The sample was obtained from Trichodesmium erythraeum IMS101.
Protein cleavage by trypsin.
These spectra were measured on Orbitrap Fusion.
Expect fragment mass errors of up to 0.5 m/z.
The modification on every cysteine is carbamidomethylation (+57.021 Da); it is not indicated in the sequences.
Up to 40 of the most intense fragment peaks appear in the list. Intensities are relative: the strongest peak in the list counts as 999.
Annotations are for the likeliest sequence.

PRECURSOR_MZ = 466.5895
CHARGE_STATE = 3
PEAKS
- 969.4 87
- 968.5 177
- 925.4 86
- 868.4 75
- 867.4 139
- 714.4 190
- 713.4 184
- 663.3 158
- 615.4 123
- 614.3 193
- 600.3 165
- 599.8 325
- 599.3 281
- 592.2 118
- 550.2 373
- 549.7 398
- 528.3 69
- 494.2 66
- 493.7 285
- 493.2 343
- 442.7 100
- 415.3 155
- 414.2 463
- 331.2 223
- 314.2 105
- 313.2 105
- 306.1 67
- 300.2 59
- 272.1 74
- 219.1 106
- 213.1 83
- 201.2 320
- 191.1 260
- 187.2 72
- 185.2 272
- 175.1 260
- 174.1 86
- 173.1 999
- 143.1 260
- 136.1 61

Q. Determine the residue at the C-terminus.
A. Residue: arginine (R).

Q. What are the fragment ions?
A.
m/z 175.1: y1
m/z 331.2: y2
m/z 414.2: y6(2+)
m/z 442.7: y7(2+)
m/z 493.2: y8(2+)
m/z 549.7: y9(2+)
m/z 599.8: y10(2+)
m/z 201.2: b2
m/z 300.2: b3
m/z 313.2: y2-H2O
m/z 592.2: y4-NH3
m/z 663.3: y5-NH3
m/z 968.5: y8-NH3
m/z 173.1: a2
m/z 272.1: a3
m/z 136.1: Imm-Y
m/z 969.4: y8-NH3 iso1

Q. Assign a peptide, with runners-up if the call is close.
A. SLVITGFAYDRR
ID confidence: confident
Competing matches: none

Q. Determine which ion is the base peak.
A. The peak at m/z 173.1 is the ion a2, which here means the first 2 residues (SL), charge 1+, minus CO.

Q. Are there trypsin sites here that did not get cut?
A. 1: after R11.

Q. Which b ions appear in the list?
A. b2 and b3.